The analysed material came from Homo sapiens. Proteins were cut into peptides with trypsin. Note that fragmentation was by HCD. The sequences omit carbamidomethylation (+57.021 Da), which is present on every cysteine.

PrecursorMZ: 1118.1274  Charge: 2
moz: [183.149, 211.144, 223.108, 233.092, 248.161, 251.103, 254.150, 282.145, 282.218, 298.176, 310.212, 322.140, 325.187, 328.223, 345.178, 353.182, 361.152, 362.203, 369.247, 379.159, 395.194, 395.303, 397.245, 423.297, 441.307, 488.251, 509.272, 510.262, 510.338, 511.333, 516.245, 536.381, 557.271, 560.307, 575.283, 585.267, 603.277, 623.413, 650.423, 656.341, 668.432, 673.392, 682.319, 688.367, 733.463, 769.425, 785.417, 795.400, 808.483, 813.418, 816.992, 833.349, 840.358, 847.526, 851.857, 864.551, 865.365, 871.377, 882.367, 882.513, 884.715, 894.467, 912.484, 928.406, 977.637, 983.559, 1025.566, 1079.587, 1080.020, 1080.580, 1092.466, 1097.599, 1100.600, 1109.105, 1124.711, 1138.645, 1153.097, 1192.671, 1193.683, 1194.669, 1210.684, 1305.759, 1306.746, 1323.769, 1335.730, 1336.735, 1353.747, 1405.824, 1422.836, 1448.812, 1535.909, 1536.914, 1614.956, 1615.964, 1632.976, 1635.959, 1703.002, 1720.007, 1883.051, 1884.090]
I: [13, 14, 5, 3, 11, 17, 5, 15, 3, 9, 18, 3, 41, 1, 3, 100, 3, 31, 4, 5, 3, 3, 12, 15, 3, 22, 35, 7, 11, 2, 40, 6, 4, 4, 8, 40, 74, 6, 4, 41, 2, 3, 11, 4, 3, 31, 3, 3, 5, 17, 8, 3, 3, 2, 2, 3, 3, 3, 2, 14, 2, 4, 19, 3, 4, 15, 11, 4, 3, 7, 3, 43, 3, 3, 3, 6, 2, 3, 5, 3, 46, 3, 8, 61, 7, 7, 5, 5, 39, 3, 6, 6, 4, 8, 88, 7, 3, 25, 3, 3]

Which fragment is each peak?
- 248.161: y2 +TK
- 362.203: y3 +N
- 509.272: y4 +F
- 656.341: y5 +F
- 769.425: y6 +L
- 882.513: y7 +L
- 983.559: y8 +T
- 1097.599: y9 +N
- 1210.684: y10 +L
- 1323.769: y11 +L
- 1422.836: y12 +V
- 1535.909: y13 +I
- 1632.976: y14 +P
- 816.992: y14(2+)
- 1720.007: y15 +S
- 282.145: b3 +[Gln->pyro-Glu]-QLG
- 353.182: b4 +A
- 516.245: b5 +Y
- 603.277: b6 +S
- 813.418: b8 +PI
- 912.484: b9 +V
- 1025.566: b10 +L
- 1138.645: b11 +L
- 1353.747: b13 +NT
- 345.178: y3-17
- 1079.587: y9-18
- 1080.580: y9-17
- 1192.671: y10-18
- 1305.759: y11-18
- 1306.746: y11-17
- 1614.956: y14-18
- 808.483: y14-17(2+)
- 585.267: b6-18
- 682.319: b7-18
- 795.400: b8-18
- 894.467: b9-18
- 1335.730: b13-18
- 1448.812: b14-18
- 254.150: a3
- 325.187: a4
- 488.251: a5
- 575.283: a6
- 785.417: a8
- 183.149: internal-PI-28
- 211.144: internal-PI
- 223.108: internal-YS-28
- 233.092: internal-YS-18
- 251.103: internal-YS
- 298.176: internal-SPI
- 310.212: internal-PIV
- 322.140: internal-AYS
- 328.223: internal-TLL
- 379.159: internal-GAYS
- 397.245: internal-SPIV
- 423.297: internal-PIVL
- 536.381: internal-PIVLL
- 650.423: internal-PIVLLN
- 1336.735: b13-18+i
- 1536.914: y13+i

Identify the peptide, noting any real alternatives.
[Gln->pyro-Glu]-QLGAYSPIVLLNTLLFFNTK
Match confidence: 99%

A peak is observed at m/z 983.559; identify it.
The peak at m/z 983.559 belongs to y8, i.e. the last 8 residues (TLLFFNTK), charge 1+.

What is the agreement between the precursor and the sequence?
Taking 1118.1248 as the calculated m/z, the error equals +2.3 ppm.